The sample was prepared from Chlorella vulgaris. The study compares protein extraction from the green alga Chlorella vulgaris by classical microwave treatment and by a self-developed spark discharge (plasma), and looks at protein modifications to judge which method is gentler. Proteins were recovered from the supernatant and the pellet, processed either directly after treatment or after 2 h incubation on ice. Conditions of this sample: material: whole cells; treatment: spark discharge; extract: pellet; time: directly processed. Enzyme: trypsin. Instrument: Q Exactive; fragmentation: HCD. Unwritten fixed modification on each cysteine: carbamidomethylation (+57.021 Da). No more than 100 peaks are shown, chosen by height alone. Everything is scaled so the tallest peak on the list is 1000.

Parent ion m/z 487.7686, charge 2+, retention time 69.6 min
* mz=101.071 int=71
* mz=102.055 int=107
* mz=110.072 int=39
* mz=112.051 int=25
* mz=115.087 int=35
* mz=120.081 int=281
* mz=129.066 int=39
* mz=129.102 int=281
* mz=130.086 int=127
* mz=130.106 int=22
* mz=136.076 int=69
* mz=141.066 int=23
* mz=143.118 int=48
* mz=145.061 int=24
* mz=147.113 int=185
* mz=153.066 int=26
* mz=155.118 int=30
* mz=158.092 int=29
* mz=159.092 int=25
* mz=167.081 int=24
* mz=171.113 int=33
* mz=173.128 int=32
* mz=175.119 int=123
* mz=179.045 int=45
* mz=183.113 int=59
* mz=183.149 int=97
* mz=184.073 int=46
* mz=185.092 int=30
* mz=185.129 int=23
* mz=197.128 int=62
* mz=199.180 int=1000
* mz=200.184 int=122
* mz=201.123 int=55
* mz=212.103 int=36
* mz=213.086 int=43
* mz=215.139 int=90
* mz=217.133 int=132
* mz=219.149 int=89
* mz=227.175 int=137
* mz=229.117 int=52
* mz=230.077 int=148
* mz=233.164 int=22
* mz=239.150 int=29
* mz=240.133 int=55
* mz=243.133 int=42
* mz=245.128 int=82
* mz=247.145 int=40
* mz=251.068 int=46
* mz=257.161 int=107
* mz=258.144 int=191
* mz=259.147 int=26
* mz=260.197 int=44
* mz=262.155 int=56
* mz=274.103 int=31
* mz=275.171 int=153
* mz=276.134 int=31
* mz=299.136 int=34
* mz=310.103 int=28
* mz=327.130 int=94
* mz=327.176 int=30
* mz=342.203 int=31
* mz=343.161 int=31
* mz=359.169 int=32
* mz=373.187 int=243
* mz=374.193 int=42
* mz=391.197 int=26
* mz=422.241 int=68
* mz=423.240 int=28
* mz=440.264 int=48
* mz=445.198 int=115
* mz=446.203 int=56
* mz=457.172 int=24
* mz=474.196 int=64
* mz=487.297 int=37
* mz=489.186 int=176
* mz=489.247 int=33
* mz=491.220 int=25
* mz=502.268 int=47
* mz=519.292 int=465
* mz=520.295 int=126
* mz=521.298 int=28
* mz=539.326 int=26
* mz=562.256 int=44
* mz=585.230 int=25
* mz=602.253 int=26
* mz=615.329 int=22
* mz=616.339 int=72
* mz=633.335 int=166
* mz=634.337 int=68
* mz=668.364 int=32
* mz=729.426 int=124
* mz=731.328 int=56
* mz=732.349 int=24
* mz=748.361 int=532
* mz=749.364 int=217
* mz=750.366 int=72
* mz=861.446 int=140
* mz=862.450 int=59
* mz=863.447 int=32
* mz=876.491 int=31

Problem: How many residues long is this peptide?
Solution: 8 residues long.

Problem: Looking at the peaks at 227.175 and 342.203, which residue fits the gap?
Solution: Subtraction gives 115.028, which matches the residue mass of aspartate (D) (115.027).

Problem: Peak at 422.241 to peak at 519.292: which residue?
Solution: The peaks are 97.051 apart, matching proline (P) with residue mass 97.053.

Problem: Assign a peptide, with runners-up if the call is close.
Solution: LIDNPFQK, probability 99%

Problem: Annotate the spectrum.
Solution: 101.07: immonium Q, 120.08: immonium F, 129.10: y1-H2O, 130.09: y1-NH3, 130.11: y1-H2O iso1, 147.11: y1, 199.18: a2, 200.18: a2 iso1, 201.12: internal ID-CO, 212.10: internal NP, 217.13: internal PF-CO, 227.18: b2, 229.12: internal ID, 230.08: internal DN, 245.13: internal PF, 257.16: y2-H2O, 258.14: y2-NH3, 259.15: y2-NH3 iso1, 275.17: y2, 276.13: internal FQ, 327.13: internal DNP, 342.20: b3, 343.16: internal IDN, 359.17: internal NPF, 373.19: internal PFQ, 374.19: internal PFQ iso1, 422.24: y3, 474.20: internal DNPF, 502.27: y4-NH3, 519.29: y4, 520.30: y4 iso1, 521.30: y4 iso2, 633.34: y5, 634.34: y5 iso1, 731.33: y6-NH3, 748.36: y6, 749.36: y6 iso1, 750.37: y6 iso2, 861.45: y7, 862.45: y7 iso1, 863.45: y7 iso2

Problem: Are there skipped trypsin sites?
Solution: Missed sites: 0.

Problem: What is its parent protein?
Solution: GBF-interacting protein 1 N-terminal domain-containing protein (D9Q98_005548, A0A9D4YW17), residues 58 to 65.